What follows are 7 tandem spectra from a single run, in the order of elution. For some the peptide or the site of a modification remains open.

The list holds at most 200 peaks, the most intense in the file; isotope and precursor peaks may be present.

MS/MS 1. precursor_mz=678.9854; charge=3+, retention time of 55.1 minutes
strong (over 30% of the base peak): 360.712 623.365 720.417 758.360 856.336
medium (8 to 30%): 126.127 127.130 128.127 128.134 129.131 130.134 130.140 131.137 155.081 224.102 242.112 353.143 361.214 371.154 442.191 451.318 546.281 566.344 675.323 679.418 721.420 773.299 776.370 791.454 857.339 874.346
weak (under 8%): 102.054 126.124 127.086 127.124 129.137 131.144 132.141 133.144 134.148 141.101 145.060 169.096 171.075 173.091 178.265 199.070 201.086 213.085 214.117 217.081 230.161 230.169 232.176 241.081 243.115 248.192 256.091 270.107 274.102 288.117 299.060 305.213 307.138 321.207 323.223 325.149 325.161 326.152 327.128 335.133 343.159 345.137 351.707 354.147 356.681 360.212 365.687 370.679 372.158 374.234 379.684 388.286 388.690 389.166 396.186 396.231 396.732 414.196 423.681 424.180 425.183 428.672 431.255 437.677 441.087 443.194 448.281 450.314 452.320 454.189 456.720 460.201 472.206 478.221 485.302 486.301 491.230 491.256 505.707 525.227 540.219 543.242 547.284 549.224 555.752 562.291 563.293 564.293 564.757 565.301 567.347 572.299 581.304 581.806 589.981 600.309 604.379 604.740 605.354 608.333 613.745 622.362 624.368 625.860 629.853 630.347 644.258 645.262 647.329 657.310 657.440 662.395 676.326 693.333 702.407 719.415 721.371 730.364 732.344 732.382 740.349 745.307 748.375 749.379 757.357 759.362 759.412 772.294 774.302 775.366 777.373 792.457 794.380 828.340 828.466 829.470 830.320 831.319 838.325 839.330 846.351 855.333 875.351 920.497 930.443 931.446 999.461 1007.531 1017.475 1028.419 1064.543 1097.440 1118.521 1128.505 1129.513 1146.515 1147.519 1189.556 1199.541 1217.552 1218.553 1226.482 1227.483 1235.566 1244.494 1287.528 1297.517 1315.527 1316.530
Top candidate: [+304.2071]-S[+79.9663]GDETPGSEAPGDK[+304.2071]
Chance of being right: 0.99
Other possibilities: n/a
Modified residues: a TMTpro tag on the N-terminus, phosphorylation on S1 and a TMTpro tag on K14
Observed mass: 2033.934 Da
Assignments: y1 = 451.318 | y2 = 566.344 | y3 = 623.365 | y4 = 720.417 | y4(2+) = 360.712 | y5 = 791.454 | y5(2+) = 396.231 | y6 = 920.497 | y7 = 1007.531 | y8 = 1064.543 | y9(2+) = 581.304 | b1 = 472.206 | b3 = 644.258 | b4 = 773.299 | b5 = 874.346 | b7 = 1028.419 | b9 = 1244.494 | b10 = 1315.527 | y3-18 = 605.354 | y4-18 = 702.407 | y4-18(2+) = 351.707 | y9-18(2+) = 572.299 | b2-98 = 431.255 | b3-98 = 546.281 | b4-98 = 675.323 | b5-98 = 776.370 | b5-18 = 856.336 | b7-98 = 930.443 | b8-98 = 1017.475 | b8-18 = 1097.440 | b9-98 = 1146.515 | b9-18 = 1226.482 | b10-98 = 1217.552 | b10-18 = 1297.517 | a4 = 745.307 | a5 = 846.351 | a10 = 1287.528 | internal PG-28 = 127.086 | internal AP-28 = 141.101 | internal GS = 145.060 | internal PG = 155.081 | internal AP = 169.096 | internal EA-28 = 173.091 | internal SE-18 = 199.070 | internal EA = 201.086 | internal SE = 217.081 | internal PGS-18 = 224.102 | internal PGS = 242.112 | internal GSE-18 = 256.091 | internal PGD = 270.107 | internal GSE = 274.102 | internal SEA = 288.117 | internal TPGS = 343.159 | internal GSEA = 345.137 | internal PGSE = 371.154 | internal PGSEA = 442.191 | E immonium = 102.054 | whole tag = 305.213 | reporter ion = 126.124 | reporter ion = 126.127 | reporter ion = 127.124 | reporter ion = 127.130 | reporter ion = 128.127 | reporter ion = 128.134 | reporter ion = 129.131 | reporter ion = 129.137 | reporter ion = 130.134 | reporter ion = 130.140 | reporter ion = 131.137 | reporter ion = 131.144 | reporter ion = 132.141 | reporter ion = 133.144 | reporter ion = 134.148 | internal PGS M+1 = 243.115 | y4(2+) M+1 = 361.214 | internal PGSE M+1 = 372.158 | y5(2+) M+1 = 396.732 | internal PGSEA M+1 = 443.194 | y1 M+1 = 452.320 | b3-98 M+1 = 547.284 | y2 M+1 = 567.347 | y9(2+) M+1 = 581.806 | y3 M+1 = 624.368 | b3 M+1 = 645.262 | b4-98 M+1 = 676.326 | y4 M+1 = 721.420 | b4 M+1 = 774.302 | b5-98 M+1 = 777.373 | y5 M+1 = 792.457 | b5-18 M+1 = 857.339 | b5 M+1 = 875.351 | b7-98 M+1 = 931.446 | b9-98 M+1 = 1147.519 | b10-98 M+1 = 1218.553 | b9-18 M+1 = 1227.483 | b10 M+1 = 1316.530

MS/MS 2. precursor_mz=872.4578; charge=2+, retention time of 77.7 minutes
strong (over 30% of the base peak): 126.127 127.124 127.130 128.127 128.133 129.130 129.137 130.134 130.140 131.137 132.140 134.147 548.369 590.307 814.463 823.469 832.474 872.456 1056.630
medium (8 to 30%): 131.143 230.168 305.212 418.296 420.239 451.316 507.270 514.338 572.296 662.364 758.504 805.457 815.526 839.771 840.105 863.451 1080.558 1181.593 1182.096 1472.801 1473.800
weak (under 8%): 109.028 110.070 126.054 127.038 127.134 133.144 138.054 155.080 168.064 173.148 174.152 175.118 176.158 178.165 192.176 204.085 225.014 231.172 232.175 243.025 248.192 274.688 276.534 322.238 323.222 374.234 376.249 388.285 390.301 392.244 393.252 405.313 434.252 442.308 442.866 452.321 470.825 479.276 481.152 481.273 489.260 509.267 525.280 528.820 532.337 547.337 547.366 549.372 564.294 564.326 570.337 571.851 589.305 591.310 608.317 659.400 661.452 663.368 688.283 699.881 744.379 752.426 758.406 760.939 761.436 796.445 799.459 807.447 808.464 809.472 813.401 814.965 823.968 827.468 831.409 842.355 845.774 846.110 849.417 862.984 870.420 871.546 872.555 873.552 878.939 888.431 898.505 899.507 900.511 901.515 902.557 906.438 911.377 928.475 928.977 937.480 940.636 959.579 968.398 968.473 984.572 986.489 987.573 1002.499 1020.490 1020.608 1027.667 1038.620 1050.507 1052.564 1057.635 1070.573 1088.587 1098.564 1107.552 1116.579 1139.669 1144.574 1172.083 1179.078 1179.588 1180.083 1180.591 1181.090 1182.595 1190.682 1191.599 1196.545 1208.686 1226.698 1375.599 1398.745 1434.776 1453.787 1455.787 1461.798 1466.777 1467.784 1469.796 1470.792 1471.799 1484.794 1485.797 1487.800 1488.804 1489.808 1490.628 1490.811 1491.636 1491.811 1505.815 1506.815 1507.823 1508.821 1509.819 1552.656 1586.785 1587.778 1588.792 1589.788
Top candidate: [+304.2071]-DST[+79.9663]PGSGPLPK[+304.2071]
Chance of being right: 0.99
Other possibilities: n/a
Modified residues: a TMTpro tag on the N-terminus, phosphorylation on T3 and a TMTpro tag on K11
Observed mass: 1742.901 Da
Assignments: y1 = 451.316 | y2 = 548.369 | y3 = 661.452 | y4 = 758.504 | y5 = 815.526 | y6 = 902.557 | y7 = 959.579 | y8 = 1056.630 | y8(2+) = 528.820 | b1 = 420.239 | b2 = 507.270 | b3 = 688.283 | b5 = 842.355 | b9 = 1196.545 | y8-18 = 1038.620 | y9-98 = 1139.669 | y9-98(2+) = 570.337 | y10-98 = 1226.698 | b2-18 = 489.260 | b3-98 = 590.307 | b5-98 = 744.379 | b6-98 = 831.409 | b6-18 = 911.377 | b7-98 = 888.431 | b7-18 = 968.398 | b9-98 = 1098.564 | a1 = 392.244 | a2 = 479.276 | precursor-98(2+) = 823.469 | precursor-18(2+) = 863.451 | precursor(2+) = 872.456 | internal PG = 155.080 | internal PGSGPL = 509.267 | whole tag = 305.212 | reporter ion = 126.127 | reporter ion = 127.124 | reporter ion = 127.130 | reporter ion = 127.134 | reporter ion = 128.127 | reporter ion = 128.133 | reporter ion = 129.130 | reporter ion = 129.137 | reporter ion = 130.134 | reporter ion = 130.140 | reporter ion = 131.137 | reporter ion = 131.143 | reporter ion = 132.140 | reporter ion = 133.144 | reporter ion = 134.147 | y1 M+1 = 452.321 | y2 M+1 = 549.372 | b3-98 M+1 = 591.310 | precursor-98(2+) M+1 = 823.968 | y8 M+1 = 1057.635

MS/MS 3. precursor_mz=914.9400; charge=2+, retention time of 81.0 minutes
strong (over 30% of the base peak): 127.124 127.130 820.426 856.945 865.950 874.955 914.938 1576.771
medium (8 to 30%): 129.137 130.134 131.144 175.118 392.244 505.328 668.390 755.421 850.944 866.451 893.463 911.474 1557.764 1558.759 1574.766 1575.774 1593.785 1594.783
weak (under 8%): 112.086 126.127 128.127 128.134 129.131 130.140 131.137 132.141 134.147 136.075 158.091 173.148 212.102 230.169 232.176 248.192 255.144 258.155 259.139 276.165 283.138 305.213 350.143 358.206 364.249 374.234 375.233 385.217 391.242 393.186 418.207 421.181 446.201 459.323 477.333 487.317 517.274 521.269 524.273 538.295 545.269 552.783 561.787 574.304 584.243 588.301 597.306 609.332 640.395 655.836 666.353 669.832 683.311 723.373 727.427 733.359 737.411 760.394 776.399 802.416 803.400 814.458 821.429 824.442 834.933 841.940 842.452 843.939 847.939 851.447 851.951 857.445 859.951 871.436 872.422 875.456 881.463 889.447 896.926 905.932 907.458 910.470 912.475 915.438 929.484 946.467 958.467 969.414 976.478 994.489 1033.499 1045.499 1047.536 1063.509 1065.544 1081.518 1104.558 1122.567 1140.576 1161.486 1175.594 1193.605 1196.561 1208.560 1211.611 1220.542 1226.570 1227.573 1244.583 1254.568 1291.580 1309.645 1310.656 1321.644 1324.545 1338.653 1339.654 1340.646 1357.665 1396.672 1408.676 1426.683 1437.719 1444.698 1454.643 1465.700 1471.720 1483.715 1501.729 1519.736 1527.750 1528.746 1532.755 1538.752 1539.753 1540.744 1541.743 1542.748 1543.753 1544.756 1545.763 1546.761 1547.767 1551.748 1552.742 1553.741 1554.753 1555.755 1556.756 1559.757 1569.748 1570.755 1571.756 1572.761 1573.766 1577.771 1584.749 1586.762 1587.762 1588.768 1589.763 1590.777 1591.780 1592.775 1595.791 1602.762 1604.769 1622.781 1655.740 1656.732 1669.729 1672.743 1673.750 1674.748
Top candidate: [+304.2071]-SLYSSS[+79.9663]PGGAYVTR
Chance of being right: 0.95
Other possibilities: n/a
Modified residues: a TMTpro tag on the N-terminus and phosphorylation on S6
Observed mass: 1827.865 Da
Assignments: y1 = 175.118 | y2 = 276.165 | y3 = 375.233 | y4 = 538.295 | y5 = 609.332 | y6 = 666.353 | y7 = 723.373 | y8 = 820.426 | y11 = 1161.486 | y12 = 1324.545 | b1 = 392.244 | b2 = 505.328 | b3 = 668.390 | b4 = 755.421 | b5 = 842.452 | b9 = 1220.542 | b10 = 1291.580 | b11 = 1454.643 | y1-17 = 158.091 | y2-18 = 258.155 | y2-17 = 259.139 | y3-17 = 358.206 | y4-17 = 521.269 | y8-18 = 802.416 | y8-17 = 803.400 | y9-98 = 889.447 | y9-18 = 969.414 | y10-98 = 976.478 | y11-98 = 1063.509 | y12-98 = 1226.570 | y13-98 = 1339.654 | b2-18 = 487.317 | b4-18 = 737.411 | b5-18 = 824.442 | b6-98 = 911.474 | b8-98 = 1065.544 | b9-98 = 1122.567 | b10-98 = 1193.605 | a1 = 364.249 | a2 = 477.333 | a3 = 640.395 | a4 = 727.427 | a5 = 814.458 | precursor-98(2+) = 865.950 | precursor-18(2+) = 905.932 | precursor(2+) = 914.938 | internal PGG = 212.102 | internal PGGA = 283.138 | internal PGGAY = 446.201 | internal PGGAYV = 545.269 | R-17 immonium = 112.086 | Y immonium = 136.075 | whole tag = 305.213 | reporter ion = 126.127 | reporter ion = 127.124 | reporter ion = 127.130 | reporter ion = 128.127 | reporter ion = 128.134 | reporter ion = 129.131 | reporter ion = 129.137 | reporter ion = 130.134 | reporter ion = 130.140 | reporter ion = 131.137 | reporter ion = 131.144 | reporter ion = 132.141 | reporter ion = 134.147 | y8 M+1 = 821.429 | precursor-98(2+) M+1 = 866.451 | b6-98 M+1 = 912.475 | precursor(2+) M+1 = 915.438 | y12-98 M+1 = 1227.573 | y13-98 M+1 = 1340.646

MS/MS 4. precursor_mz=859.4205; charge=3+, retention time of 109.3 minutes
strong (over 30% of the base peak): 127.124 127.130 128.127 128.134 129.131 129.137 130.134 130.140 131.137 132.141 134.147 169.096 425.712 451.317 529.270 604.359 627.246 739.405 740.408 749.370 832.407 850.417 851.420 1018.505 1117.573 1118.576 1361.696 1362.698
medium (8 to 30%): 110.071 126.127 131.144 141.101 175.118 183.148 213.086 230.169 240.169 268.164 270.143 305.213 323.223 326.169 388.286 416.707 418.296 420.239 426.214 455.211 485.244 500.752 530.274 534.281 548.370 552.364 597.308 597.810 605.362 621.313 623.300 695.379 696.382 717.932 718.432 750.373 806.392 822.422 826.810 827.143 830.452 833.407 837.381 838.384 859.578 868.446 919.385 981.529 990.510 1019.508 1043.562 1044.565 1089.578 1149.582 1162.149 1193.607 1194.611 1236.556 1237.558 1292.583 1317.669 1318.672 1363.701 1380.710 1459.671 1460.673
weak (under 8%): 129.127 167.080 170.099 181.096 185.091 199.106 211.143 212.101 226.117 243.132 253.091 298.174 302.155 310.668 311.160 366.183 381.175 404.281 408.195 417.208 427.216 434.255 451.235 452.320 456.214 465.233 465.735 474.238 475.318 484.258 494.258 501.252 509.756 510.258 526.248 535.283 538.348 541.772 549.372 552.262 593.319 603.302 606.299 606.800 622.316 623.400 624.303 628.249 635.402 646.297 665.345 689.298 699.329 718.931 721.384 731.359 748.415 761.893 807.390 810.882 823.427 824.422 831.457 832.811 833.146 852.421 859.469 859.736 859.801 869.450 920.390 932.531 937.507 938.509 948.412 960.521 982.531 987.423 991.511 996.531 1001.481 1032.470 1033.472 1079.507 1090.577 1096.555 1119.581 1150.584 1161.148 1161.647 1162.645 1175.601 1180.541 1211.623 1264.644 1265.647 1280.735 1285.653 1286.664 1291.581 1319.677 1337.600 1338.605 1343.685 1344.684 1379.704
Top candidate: [+304.2071]-DNSQTPAVPAPDLEPIPSTS[+79.9663]R
Chance of being right: 0.50
Other possibilities: [+304.2071]-DNSQTPAVPAPDLEPIPS[+79.9663]TSR [0.35]; [+304.2071]-DNSQTPAVPAPDLEPIPST[+79.9663]SR [0.15]
The site of the modification is ambiguous.
Observed mass: 2575.240 Da
Assignments for the first candidate: y1 = 175.118 | y5 = 627.246 | y7 = 837.381 | y9 = 1079.507 | y11 = 1291.581 | y11(2+) = 646.297 | y13 = 1459.671 | b1 = 420.239 | b2 = 534.281 | b3 = 621.313 | b4 = 749.370 | b5 = 850.417 | b7 = 1018.505 | b8 = 1117.573 | b10 = 1285.653 | y5-98 = 529.270 | y7-98 = 739.405 | y8-98 = 868.446 | y8-18 = 948.412 | y9-98 = 981.529 | y10-98 = 1096.555 | y11-98 = 1193.607 | y11-98(2+) = 597.308 | y12-98 = 1264.644 | y13-98 = 1361.696 | y15-18(2+) = 806.392 | b3-18 = 603.302 | b4-18 = 731.359 | b5-18 = 832.407 | b7-17 = 1001.481 | a3 = 593.319 | a5 = 822.422 | a7 = 990.510 | a8 = 1089.578 | internal PA-28 = 141.101 | internal PS-18 = 167.080 | internal PA = 169.096 | internal TP-18 = 181.096 | internal PI-28 = 183.148 | internal PS = 185.091 | internal TP = 199.106 | internal PI = 211.143 | internal PD = 213.086 | internal LE = 243.132 | internal PAV = 268.164 | internal TPA = 270.143 | internal IPS = 298.174 | internal PDL = 326.169 | internal PAPD = 381.175 | internal PDLE = 455.211 | internal PAPDL = 494.258 | internal PDLEP = 552.262 | internal PAPDLE = 623.300 | internal PDLEPI = 665.345 | whole tag = 305.213 | reporter ion = 126.127 | reporter ion = 127.124 | reporter ion = 127.130 | reporter ion = 128.127 | reporter ion = 128.134 | reporter ion = 129.127 | reporter ion = 129.131 | reporter ion = 129.137 | reporter ion = 130.134 | reporter ion = 130.140 | reporter ion = 131.137 | reporter ion = 131.144 | reporter ion = 132.141 | reporter ion = 134.147 | internal PA M+1 = 170.099 | internal PDLE M+1 = 456.214 | y5-98 M+1 = 530.274 | b2 M+1 = 535.283 | y11-98(2+) M+1 = 597.810 | b3 M+1 = 622.316 | internal PAPDLE M+1 = 624.303 | y5 M+1 = 628.249 | y7-98 M+1 = 740.408 | b4 M+1 = 750.373 | a5 M+1 = 823.427 | b5-18 M+1 = 833.407 | y7 M+1 = 838.384 | b5 M+1 = 851.420 | b5 M+2 = 852.421 | y8-98 M+1 = 869.450 | y9-98 M+1 = 982.531 | a7 M+1 = 991.511 | b7 M+1 = 1019.508 | a8 M+1 = 1090.577 | b8 M+1 = 1118.576 | b8 M+2 = 1119.581 | y11-98 M+1 = 1194.611 | y12-98 M+1 = 1265.647 | b10 M+1 = 1286.664 | y13-98 M+1 = 1362.698 | y13-98 M+2 = 1363.701 | y13 M+1 = 1460.673

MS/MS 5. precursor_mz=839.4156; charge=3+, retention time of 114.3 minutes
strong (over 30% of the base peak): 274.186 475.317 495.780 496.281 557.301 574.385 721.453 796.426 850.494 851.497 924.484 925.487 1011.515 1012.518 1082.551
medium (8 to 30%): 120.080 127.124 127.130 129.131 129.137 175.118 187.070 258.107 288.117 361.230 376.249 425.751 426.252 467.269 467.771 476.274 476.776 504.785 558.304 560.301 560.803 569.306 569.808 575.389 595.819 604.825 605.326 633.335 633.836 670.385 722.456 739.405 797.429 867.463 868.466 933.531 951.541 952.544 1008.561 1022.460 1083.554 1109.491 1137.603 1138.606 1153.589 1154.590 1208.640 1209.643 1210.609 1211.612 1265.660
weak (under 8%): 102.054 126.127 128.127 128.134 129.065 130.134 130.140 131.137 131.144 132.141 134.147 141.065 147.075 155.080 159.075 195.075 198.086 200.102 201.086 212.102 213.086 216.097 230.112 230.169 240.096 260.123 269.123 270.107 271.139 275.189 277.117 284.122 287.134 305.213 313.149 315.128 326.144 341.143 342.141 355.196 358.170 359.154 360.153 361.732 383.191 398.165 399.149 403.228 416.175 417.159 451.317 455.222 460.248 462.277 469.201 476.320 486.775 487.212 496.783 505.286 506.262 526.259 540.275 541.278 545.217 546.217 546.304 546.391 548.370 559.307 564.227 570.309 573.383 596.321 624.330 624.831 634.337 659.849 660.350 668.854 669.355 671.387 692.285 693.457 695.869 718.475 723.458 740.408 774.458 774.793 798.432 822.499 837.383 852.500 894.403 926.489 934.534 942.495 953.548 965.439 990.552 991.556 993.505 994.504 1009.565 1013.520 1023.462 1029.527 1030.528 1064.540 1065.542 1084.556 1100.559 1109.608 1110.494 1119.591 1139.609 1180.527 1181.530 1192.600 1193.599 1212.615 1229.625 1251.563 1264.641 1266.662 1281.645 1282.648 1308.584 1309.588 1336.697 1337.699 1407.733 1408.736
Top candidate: [+304.2071]-AVVFETGEAGAASGAGS[+79.9663]LPGEVR
Chance of being right: 0.99
Other possibilities: n/a
Modified residues: a TMTpro tag on the N-terminus and phosphorylation on S17
Observed mass: 2515.225 Da
Assignments: y1 = 175.118 | y2 = 274.186 | y3 = 403.228 | y4 = 460.248 | y5 = 557.301 | y6 = 670.385 | y7 = 837.383 | y8 = 894.403 | y9 = 965.439 | y10 = 1022.460 | y11 = 1109.491 | y12 = 1180.527 | y13 = 1251.563 | y14 = 1308.584 | b1 = 376.249 | b2 = 475.317 | b3 = 574.385 | b4 = 721.453 | b5 = 850.494 | b6 = 951.541 | b7 = 1008.561 | b8 = 1137.603 | b9 = 1208.640 | b10 = 1265.660 | b11 = 1336.697 | b12 = 1407.733 | y5-17 = 540.275 | y7-98 = 739.405 | y8-98 = 796.426 | y9-98 = 867.463 | y10-98 = 924.484 | y11-98 = 1011.515 | y11-98(2+) = 506.262 | y12-98 = 1082.551 | y13-98 = 1153.589 | y14-98 = 1210.609 | y15-98 = 1281.645 | b6-18 = 933.531 | b7-18 = 990.552 | b8-18 = 1119.591 | a3 = 546.391 | a4 = 693.457 | a5 = 822.499 | a8 = 1109.608 | internal AG = 129.065 | internal TG-18 = 141.065 | internal PG = 155.080 | internal TG = 159.075 | internal GE = 187.070 | internal ASG-18 = 198.086 | internal AGA = 200.102 | internal EA = 201.086 | internal AAS-18 = 212.102 | internal ASG = 216.097 | internal AAS = 230.112 | internal GEA-18 = 240.096 | internal GEA = 258.107 | internal ETG-18 = 270.107 | internal AGAA = 271.139 | internal FE = 277.117 | internal PGE = 284.122 | internal GAAS = 287.134 | internal ETG = 288.117 | internal GEAG = 315.128 | internal TGEA = 359.154 | internal PGEV = 383.191 | internal ETGE = 417.159 | E immonium = 102.054 | F immonium = 120.080 | whole tag = 305.213 | reporter ion = 126.127 | reporter ion = 127.124 | reporter ion = 127.130 | reporter ion = 128.127 | reporter ion = 128.134 | reporter ion = 129.131 | reporter ion = 129.137 | reporter ion = 130.134 | reporter ion = 130.140 | reporter ion = 131.137 | reporter ion = 131.144 | reporter ion = 132.141 | reporter ion = 134.147 | y2 M+1 = 275.189 | b2 M+1 = 476.320 | y5-17 M+1 = 541.278 | y5 M+1 = 558.304 | y5 M+2 = 559.307 | b3 M+1 = 575.389 | y6 M+1 = 671.387 | b4 M+1 = 722.456 | b4 M+2 = 723.458 | y7-98 M+1 = 740.408 | y8-98 M+1 = 797.429 | y8-98 M+2 = 798.432 | b5 M+1 = 851.497 | b5 M+2 = 852.500 | y9-98 M+1 = 868.466 | y10-98 M+1 = 925.487 | y10-98 M+2 = 926.489 | b6-18 M+1 = 934.534 | b6 M+1 = 952.544 | b6 M+2 = 953.548 | b7-18 M+1 = 991.556 | b7 M+1 = 1009.565 | y11-98 M+1 = 1012.518 | y11-98 M+2 = 1013.520 | y10 M+1 = 1023.462 | y12-98 M+1 = 1083.554 | y12-98 M+2 = 1084.556 | y11 M+1 = 1110.494 | b8 M+1 = 1138.606 | b8 M+2 = 1139.609 | y13-98 M+1 = 1154.590 | y12 M+1 = 1181.530 | b9 M+1 = 1209.643 | y14-98 M+1 = 1211.612 | y14-98 M+2 = 1212.615 | b10 M+1 = 1266.662 | y15-98 M+1 = 1282.648 | y14 M+1 = 1309.588 | b11 M+1 = 1337.699 | b12 M+1 = 1408.736

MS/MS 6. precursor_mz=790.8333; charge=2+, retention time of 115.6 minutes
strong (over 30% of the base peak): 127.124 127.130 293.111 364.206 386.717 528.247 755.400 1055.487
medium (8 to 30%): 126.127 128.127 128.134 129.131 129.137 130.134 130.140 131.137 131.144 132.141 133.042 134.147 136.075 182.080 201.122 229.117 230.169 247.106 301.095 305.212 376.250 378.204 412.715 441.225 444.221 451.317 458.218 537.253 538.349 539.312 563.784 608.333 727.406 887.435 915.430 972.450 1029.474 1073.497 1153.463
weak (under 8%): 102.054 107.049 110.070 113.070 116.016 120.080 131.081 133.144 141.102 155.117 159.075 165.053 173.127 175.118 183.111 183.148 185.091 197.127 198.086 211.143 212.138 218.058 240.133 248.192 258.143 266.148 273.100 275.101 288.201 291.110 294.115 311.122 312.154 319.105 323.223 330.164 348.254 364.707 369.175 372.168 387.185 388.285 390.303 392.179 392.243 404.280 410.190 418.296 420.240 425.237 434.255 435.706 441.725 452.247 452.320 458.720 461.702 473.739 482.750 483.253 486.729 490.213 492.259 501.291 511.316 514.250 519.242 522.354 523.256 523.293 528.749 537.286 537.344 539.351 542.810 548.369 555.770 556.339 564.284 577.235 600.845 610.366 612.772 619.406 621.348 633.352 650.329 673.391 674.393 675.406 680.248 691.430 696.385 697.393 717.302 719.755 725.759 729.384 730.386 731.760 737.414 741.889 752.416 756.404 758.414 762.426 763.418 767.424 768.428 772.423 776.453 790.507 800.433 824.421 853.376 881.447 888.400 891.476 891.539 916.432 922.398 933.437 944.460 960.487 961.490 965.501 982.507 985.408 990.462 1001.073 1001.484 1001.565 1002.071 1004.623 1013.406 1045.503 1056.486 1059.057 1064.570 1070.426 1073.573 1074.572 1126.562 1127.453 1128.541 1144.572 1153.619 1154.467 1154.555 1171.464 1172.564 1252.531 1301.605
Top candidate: [+304.2071]-AYS[+79.9663]FC[+57.0215]GTVEY
Chance of being right: 0.99
Other possibilities: n/a
Modified residues: a TMTpro tag on the N-terminus, phosphorylation on S3 and carbamidomethylation on C5
Observed mass: 1579.652 Da
Assignments: y1 = 182.080 | y2 = 311.122 | y3 = 410.190 | b1 = 376.250 | b2 = 539.312 | b4 = 853.376 | b5 = 1013.406 | b6 = 1070.426 | b7 = 1171.464 | y2-18 = 293.111 | y3-18 = 392.179 | b3-98 = 608.333 | b4-98 = 755.400 | b5-98 = 915.430 | b6-98 = 972.450 | b7-98 = 1073.497 | b7-18 = 1153.463 | b8-98 = 1172.564 | b8-18 = 1252.531 | b9-98 = 1301.605 | a1 = 348.254 | a2 = 511.316 | a5 = 985.408 | internal GTV-18 = 240.133 | internal GTV = 258.143 | internal C[+57.0215]GT-18 = 301.095 | internal TVE-18 = 312.154 | internal C[+57.0215]GT = 319.105 | internal TVE = 330.164 | internal GTVE = 387.185 | E immonium = 102.054 | F immonium = 120.080 | C(cam) immonium = 133.042 | Y immonium = 136.075 | whole tag = 305.212 | reporter ion = 126.127 | reporter ion = 127.124 | reporter ion = 127.130 | reporter ion = 128.127 | reporter ion = 128.134 | reporter ion = 129.131 | reporter ion = 129.137 | reporter ion = 130.134 | reporter ion = 130.140 | reporter ion = 131.137 | reporter ion = 131.144 | reporter ion = 132.141 | reporter ion = 133.144 | reporter ion = 134.147 | y2-18 M+1 = 294.115 | b4-98 M+1 = 756.404 | b5-98 M+1 = 916.432 | b7-18 M+1 = 1154.467

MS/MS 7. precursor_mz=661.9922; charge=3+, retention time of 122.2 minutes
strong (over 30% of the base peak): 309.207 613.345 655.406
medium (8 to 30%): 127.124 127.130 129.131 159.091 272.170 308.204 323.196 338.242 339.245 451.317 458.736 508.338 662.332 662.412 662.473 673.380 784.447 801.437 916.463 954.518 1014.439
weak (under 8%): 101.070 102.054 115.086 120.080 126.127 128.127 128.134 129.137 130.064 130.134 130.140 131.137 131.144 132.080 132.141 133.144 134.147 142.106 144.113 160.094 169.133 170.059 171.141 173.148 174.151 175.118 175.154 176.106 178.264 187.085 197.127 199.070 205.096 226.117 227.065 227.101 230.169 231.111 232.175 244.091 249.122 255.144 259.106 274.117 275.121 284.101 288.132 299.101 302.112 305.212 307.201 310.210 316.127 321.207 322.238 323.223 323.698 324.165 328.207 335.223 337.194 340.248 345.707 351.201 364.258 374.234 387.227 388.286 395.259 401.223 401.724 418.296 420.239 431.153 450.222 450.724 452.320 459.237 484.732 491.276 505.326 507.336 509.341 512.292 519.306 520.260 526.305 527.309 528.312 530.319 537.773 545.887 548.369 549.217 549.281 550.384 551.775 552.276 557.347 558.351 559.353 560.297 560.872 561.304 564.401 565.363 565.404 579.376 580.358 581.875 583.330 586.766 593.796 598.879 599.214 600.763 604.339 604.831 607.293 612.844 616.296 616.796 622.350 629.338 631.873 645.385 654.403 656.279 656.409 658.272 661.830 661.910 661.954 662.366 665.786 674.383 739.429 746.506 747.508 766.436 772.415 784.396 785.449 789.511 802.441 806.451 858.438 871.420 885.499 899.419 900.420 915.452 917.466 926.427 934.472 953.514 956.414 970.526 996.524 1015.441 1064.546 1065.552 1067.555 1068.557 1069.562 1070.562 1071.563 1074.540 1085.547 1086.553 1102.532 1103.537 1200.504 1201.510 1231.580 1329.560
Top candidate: [+304.2071]-DAS[+79.9663]LQDWEFGK[+304.2071]
Chance of being right: 0.99
Other possibilities: n/a
Modified residues: a TMTpro tag on the N-terminus, phosphorylation on S3 and a TMTpro tag on K11
Observed mass: 1982.955 Da
Assignments: y1 = 451.317 | y2 = 508.338 | y3 = 655.406 | y3(2+) = 328.207 | y4 = 784.447 | y5 = 970.526 | y6 = 1085.547 | b1 = 420.239 | b2 = 491.276 | b3 = 658.272 | b5 = 899.419 | b6 = 1014.439 | b8 = 1329.560 | y4-18 = 766.436 | b3-98 = 560.297 | b4-98 = 673.380 | b5-98 = 801.437 | b6-98 = 916.463 | b7-98 = 1102.532 | b8-98 = 1231.580 | a5 = 871.420 | precursor-98(3+) = 629.338 | internal DWE = 431.153 | Q immonium = 101.070 | E immonium = 102.054 | F immonium = 120.080 | W immonium = 159.091 | whole tag = 305.212 | reporter ion = 126.127 | reporter ion = 127.124 | reporter ion = 127.130 | reporter ion = 128.127 | reporter ion = 128.134 | reporter ion = 129.131 | reporter ion = 129.137 | reporter ion = 130.134 | reporter ion = 130.140 | reporter ion = 131.137 | reporter ion = 131.144 | reporter ion = 132.141 | reporter ion = 133.144 | reporter ion = 134.147 | W immonium M+1 = 160.094 | y1 M+1 = 452.320 | y2 M+1 = 509.341 | b3-98 M+1 = 561.304 | y3 M+1 = 656.409 | b4-98 M+1 = 674.383 | y4 M+1 = 785.449 | b5-98 M+1 = 802.441 | b5 M+1 = 900.420 | b6-98 M+1 = 917.466 | b6 M+1 = 1015.441 | y6 M+1 = 1086.553 | b7-98 M+1 = 1103.537

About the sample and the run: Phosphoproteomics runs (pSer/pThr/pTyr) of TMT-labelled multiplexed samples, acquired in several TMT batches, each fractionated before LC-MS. TMT-labelled peptides enriched for phosphopeptides (pS/pT/pY), fractionated, analysed by LC-MS with a 180 min gradient. The sample: fraction: 6. Protein cleavage by trypsin. Fragmentation was done with HCD.